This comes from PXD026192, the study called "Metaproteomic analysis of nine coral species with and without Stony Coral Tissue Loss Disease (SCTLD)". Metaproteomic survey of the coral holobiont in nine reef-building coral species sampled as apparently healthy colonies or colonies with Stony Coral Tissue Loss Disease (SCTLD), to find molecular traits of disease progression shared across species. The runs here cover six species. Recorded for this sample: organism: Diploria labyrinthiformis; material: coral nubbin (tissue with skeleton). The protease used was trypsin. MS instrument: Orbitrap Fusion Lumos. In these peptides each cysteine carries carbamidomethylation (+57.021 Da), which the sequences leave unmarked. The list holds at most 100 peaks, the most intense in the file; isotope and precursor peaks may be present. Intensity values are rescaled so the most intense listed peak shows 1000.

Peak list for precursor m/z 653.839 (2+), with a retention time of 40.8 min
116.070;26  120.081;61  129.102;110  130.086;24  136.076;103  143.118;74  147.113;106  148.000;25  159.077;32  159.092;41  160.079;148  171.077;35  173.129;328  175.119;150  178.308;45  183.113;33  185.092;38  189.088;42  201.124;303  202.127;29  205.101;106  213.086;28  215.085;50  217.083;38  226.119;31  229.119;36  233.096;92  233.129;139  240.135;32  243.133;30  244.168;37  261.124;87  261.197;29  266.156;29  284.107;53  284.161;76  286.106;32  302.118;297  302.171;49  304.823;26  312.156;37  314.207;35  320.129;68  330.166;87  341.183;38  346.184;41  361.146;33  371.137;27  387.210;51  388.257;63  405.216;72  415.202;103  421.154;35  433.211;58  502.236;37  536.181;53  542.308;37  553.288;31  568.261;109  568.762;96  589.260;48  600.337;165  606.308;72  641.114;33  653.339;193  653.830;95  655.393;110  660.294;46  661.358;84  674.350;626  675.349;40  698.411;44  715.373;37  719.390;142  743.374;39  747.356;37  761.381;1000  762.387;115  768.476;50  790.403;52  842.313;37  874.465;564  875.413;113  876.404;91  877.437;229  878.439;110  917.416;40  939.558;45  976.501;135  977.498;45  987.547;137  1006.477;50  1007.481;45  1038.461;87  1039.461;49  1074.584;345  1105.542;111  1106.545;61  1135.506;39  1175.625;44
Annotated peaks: 175.119 y1 +R; 405.216 y3 +TE; 674.350 y6 +PTA; 761.381 y7 +S; 874.465 y8 +L; 987.547 y9 +L; 1074.584 y10 +S; 1175.625 y11 +T; 233.096 b2 +MT; 320.129 b3 +S; 433.211 b4 +L; 743.374 y7-H2O; 215.085 b2-H2O; 302.118 b3-H2O; 415.202 b4-H2O; 205.101 a2; 171.077 TS-H2O internal; 173.129 SL-CO internal; 183.113 SL-H2O internal; 185.092 SP internal; 189.088 TS internal; 201.124 SL internal; 284.161 TSL-H2O internal; 302.171 TSL internal; 314.207 SLL internal; 202.127 SL internal 13C; 675.349 y6 13C; 762.387 y7 13C
Hits:
1. MTSLLSPTATER (prob. 0.99)
Formula: C54H95N15O20S; Theoretical neutral mass: 1305.6599 Da; Bonds covered: 8 of 11; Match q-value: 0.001; Stretches of unproven order: P7-A9, T10-E11